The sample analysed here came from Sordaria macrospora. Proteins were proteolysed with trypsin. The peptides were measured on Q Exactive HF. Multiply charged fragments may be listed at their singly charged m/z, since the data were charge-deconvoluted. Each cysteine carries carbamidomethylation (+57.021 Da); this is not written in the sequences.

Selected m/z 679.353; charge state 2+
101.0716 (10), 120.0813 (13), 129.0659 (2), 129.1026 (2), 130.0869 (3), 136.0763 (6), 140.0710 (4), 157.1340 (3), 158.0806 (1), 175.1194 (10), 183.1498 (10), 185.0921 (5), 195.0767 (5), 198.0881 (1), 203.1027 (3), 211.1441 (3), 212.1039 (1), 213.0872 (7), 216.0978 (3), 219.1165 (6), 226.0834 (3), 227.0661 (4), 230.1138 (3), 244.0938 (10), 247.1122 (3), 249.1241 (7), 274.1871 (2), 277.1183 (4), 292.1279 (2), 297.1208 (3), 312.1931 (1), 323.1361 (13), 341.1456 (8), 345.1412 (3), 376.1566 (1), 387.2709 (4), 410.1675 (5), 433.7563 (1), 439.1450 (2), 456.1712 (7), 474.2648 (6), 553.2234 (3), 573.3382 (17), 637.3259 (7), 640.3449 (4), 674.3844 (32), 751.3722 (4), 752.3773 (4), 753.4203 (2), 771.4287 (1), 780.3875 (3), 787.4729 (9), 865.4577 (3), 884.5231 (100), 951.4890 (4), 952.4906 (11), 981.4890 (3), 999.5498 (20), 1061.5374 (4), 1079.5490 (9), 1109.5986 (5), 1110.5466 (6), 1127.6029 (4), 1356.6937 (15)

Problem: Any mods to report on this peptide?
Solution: Negative.

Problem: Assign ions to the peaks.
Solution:
884.5231: y(8)+
674.3844: y(6)+
999.5498: y(9)+
573.3382: y(5)+
183.1498: int. PI-CO
244.0938: int. QD
175.1194: y(1)+
101.0716: immonium Q
787.4729: y(7)+
341.1456: b(3)-H2O+
213.0872: b(2)-H2O+
456.1712: b(4)-H2O+
1109.5986: y(10)-H2O+
387.2709: y(3)+
1127.6029: y(10)+
345.1412: int. TQD
553.2234: b(5)-H2O+
203.1027: a(2)+
230.1138: int. TQ
211.1441: int. PI
216.0978: int. QD-CO
274.1871: y(2)+
212.1039: int. TQ-H2O
312.1931: int. PIT
433.7563: y(8)-H2O++

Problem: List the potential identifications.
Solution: ETQDPITGEIVR
How sure: near certain, 99%

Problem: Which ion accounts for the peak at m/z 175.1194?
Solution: That peak, m/z 175.1194, is y(1)+: the last residue (R), charge 1+.